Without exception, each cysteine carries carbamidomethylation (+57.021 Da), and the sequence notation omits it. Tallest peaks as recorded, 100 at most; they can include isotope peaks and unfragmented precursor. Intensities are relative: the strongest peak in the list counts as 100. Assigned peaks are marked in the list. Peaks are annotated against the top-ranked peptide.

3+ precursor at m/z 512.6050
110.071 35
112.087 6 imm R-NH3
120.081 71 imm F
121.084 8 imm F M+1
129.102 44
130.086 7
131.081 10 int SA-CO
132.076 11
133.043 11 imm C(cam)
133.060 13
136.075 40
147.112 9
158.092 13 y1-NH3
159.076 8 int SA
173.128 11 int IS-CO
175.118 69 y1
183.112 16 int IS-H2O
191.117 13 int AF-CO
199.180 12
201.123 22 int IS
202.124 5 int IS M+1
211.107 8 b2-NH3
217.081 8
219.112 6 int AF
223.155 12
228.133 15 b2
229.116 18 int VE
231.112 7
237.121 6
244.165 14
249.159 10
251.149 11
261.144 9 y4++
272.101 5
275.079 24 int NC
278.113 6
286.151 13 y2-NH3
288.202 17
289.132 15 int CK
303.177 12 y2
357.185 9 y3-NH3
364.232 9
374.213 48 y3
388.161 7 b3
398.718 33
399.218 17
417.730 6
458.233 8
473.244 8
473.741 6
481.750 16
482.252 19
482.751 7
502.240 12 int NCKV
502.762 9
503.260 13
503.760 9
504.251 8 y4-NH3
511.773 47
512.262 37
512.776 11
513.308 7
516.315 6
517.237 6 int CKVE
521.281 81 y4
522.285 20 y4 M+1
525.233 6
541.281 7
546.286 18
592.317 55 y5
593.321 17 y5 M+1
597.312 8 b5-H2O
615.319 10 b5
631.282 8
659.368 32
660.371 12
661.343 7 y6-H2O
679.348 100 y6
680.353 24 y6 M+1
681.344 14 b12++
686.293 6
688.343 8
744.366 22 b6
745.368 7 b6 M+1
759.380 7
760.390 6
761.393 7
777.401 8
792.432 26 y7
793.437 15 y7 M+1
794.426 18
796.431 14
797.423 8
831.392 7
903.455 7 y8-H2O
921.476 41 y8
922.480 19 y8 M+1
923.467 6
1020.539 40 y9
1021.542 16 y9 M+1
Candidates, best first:
- INCKVEISAFAQR	99%
Formula: C66H110N20O20S; Calculated monoisotopic mass: 1534.7926 Da; Precursor mass error: +0.4 ppm

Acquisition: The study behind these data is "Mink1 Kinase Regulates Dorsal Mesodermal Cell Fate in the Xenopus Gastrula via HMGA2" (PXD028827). Source organism: Xenopus tropicalis. The sample: material: whole embryo lysate, soluble fraction; genotype: mink1 crispant; treatment: Cas9 with mink1 sgRNA injection; time: stage 12. Acquisition was done on LTQ Orbitrap Elite.